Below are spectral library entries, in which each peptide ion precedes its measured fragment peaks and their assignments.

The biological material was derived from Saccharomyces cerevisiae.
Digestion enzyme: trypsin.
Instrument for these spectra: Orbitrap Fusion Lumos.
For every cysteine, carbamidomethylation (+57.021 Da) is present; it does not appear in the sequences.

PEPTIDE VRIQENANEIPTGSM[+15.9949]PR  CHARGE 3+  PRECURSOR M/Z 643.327
171.113 2 int. PT-CO
178.274 3
199.107 2 int. PT
226.082 2 int. EN-H2O
244.093 4 int. EN
256.177 2 b2
349.185 3 y7-CH4SO(2+)
370.706 2 b6(2+)
381.184 29 y7(2+)
406.225 3 b7(2+)
454.733 3 b8-NH3(2+)
463.246 5 b8(2+)
497.319 5 b4
499.262 3 y5-CH4SO
510.741 2
518.762 2 b9-H2O(2+)
519.254 5 b9-NH3(2+)
527.767 28 b9(2+)
561.799 3
563.261 9 y5
600.310 4 y6-CH4SO
626.362 4 b5
637.692 1
664.308 12 y6
674.293 2
679.352 2
697.363 53 y7-CH4SO
740.405 7 b6
743.351 5 y7-H2O
761.361 100 y7
783.447 2 a7
810.447 2 y8-CH4SO
811.442 14 b7
874.445 2 y8
925.485 13 b8
1026.532 11 a9
1037.501 2 b9-NH3
1054.527 79 b9
1139.616 6 a10
1167.610 22 b10
Confidence: 99%